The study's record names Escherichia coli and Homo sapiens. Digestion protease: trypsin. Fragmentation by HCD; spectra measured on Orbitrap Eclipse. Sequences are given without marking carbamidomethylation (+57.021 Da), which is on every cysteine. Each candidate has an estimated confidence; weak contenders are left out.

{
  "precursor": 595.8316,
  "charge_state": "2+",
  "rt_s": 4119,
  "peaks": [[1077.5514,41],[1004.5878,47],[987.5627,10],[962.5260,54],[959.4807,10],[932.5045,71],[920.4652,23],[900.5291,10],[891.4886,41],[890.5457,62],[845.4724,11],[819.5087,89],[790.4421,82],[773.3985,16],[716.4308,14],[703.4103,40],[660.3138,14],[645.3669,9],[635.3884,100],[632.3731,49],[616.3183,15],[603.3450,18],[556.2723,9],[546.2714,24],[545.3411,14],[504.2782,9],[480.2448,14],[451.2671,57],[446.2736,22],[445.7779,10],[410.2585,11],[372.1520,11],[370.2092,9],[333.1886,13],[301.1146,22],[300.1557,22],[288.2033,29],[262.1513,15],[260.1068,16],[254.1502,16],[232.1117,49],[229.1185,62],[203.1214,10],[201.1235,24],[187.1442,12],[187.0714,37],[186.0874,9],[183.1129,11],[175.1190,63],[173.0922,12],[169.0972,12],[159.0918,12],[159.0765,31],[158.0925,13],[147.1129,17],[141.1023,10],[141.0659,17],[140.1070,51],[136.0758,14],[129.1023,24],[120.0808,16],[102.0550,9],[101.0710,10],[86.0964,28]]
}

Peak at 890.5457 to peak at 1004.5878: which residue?
The interval measures 114.0421 and matches asparagine (N), residue mass 114.0429.

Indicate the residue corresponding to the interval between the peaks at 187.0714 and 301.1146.
Gap: 114.0432 | Match: asparagine (N) | Residue mass: 114.0429

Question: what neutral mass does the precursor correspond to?
In daltons, 1189.649, from (m/z − 1.00728) × 2.

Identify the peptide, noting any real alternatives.
GENAK[+56.0262]K[+56.0262]YLR
Chance of being right: 90%

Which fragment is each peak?
immonium L/I = 86.0964 | immonium E = 102.0550 | immonium Y = 136.0758 | y1-NH3 = 158.0925 | a2 = 159.0765 | y1 = 175.1190 | b2 = 187.0714 | y2 = 288.2033 | b3 = 301.1146 | int. NAK[+56.0262] = 370.2092 | b4 = 372.1520 | y5++ = 410.2585 | y6++ = 445.7779 | y3 = 451.2671 | b5 = 556.2723 | y4 = 635.3884 | y5 = 819.5087 | y6 = 890.5457 | y7-NH3 = 987.5627 | y7 = 1004.5878

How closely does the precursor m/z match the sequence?
The calculated m/z is 595.8300, so the error is +2.6 ppm.